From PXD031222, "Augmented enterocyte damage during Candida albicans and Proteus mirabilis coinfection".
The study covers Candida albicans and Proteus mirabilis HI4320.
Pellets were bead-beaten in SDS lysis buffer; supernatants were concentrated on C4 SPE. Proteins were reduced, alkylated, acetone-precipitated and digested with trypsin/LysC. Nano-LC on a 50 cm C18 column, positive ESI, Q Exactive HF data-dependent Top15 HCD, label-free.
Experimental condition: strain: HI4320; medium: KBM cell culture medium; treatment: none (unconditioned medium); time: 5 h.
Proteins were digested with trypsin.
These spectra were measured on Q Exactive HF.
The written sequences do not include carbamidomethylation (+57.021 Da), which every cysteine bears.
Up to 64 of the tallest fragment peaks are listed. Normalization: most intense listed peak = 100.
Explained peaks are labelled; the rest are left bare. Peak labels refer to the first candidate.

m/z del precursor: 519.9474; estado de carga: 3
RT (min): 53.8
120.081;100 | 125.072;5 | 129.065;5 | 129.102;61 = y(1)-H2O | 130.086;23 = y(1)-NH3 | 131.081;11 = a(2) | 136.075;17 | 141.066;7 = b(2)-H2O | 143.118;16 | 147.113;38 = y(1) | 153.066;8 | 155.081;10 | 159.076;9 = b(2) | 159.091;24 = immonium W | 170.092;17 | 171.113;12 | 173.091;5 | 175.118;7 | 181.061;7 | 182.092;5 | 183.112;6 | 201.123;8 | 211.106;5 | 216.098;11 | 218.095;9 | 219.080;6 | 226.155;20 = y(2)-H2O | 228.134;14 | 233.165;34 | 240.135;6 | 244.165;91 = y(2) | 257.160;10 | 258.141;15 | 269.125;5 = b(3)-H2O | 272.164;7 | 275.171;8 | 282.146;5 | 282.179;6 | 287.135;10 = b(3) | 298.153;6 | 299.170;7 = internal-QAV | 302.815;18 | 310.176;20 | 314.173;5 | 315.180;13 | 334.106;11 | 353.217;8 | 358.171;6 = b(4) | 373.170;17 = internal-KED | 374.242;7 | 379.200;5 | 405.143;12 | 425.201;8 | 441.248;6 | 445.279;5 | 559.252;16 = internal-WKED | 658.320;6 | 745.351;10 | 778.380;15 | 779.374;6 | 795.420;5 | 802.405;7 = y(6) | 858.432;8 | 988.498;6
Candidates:
1) ASQAVLSVWKEDPK (prob. 0.99)
Mods: none | Elemental formula: C70H112N18O22 | Calculated mass: 1556.8199 Da | Mass error: +0.3 ppm | Matched intensity: 39% | Protein: Metal resistance protein (PMI0440, B4EV21) | Location: 140-153 | Neutral mass: 1556.820 Da | Residues the ladder does not order: A1-S2, V5-V8, W9-D12